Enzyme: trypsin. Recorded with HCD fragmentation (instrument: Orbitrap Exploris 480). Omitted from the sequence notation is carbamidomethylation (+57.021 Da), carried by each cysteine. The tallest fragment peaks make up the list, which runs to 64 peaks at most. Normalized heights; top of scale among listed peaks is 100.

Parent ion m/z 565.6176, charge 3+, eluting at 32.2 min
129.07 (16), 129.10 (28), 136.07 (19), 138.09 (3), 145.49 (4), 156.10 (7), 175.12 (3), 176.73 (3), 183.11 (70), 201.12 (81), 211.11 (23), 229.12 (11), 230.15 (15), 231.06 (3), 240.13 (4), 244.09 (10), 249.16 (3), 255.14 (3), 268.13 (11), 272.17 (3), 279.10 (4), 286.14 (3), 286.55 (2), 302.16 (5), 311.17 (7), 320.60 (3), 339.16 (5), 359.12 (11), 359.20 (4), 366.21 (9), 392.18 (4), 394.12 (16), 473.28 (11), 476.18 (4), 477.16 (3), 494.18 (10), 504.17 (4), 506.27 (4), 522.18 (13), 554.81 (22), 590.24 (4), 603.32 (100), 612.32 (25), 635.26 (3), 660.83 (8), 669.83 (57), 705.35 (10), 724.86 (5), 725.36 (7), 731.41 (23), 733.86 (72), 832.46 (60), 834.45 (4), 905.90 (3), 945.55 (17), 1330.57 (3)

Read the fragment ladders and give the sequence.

For precursor m/z 565.6176 and charge 3+: neutral mass 1693.831 Da.

y ladder as read from the C-terminus, with water plus a proton (19.018) as the base:
y1 175.12: +156.10 = R
y2 272.17: +97.05 = P
y3 359.20: +87.03 = S
y4 506.27: +147.07 = F
y5 603.32: +97.05 = P
y6 731.41: +128.09 = K
y7 832.46: +101.05 = T
y8 945.55: +113.09 = L/I
Taking the last y ion from MH+ leaves 749.29 = a gap (residues unknown)

b ions in order from the N-terminus, measured from a proton (1.007):
b2 229.12: +228.11 = possibly D + L/I, or E + V, or M + P
b3 286.14: +57.02 = G

From b 286.14, y 945.55 and the neutral mass: 464.16 = a gap (residues unknown)

Sequence with mass gaps: [228.11]G[464.16]LTKPFSPR. Each L may be isoleucine.

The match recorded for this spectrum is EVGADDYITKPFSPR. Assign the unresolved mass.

EV weighs 228.111, for the gap of 228.11.
ADDY weighs 464.154, for the gap of 464.16.
The peptide's calculated mass is 1693.831 Da.

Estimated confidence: near certain
Fragment matches:
175.12: y1 +R
272.17: y2 +P
359.20: y3 +S
506.27: y4 +F
603.32: y5 +P
302.16: y5 2+
731.41: y6 +K
366.21: y6 2+
832.46: y7 +T
945.55: y8 +I
473.28: y8 2+
554.81: y9 2+ +Y
612.32: y10 2+ +D
669.83: y11 2+ +D
705.35: y12 2+ +A
733.86: y13 2+ +G
229.12: b2 +EV
286.14: b3 +G
255.14: y2-NH3
660.83: y11-H2O 2+
724.86: y13-H2O 2+
725.36: y13-NH3 2+
211.11: b2-H2O
268.13: b3-H2O
339.16: b4-H2O
201.12: a2
129.07: internal-GA
230.15: internal-TK
231.06: internal-DD
244.09: internal-GAD
279.10: internal-DY
359.12: internal-GADD
392.18: internal-DYI
394.12: internal-DDY
136.07: imm(Y)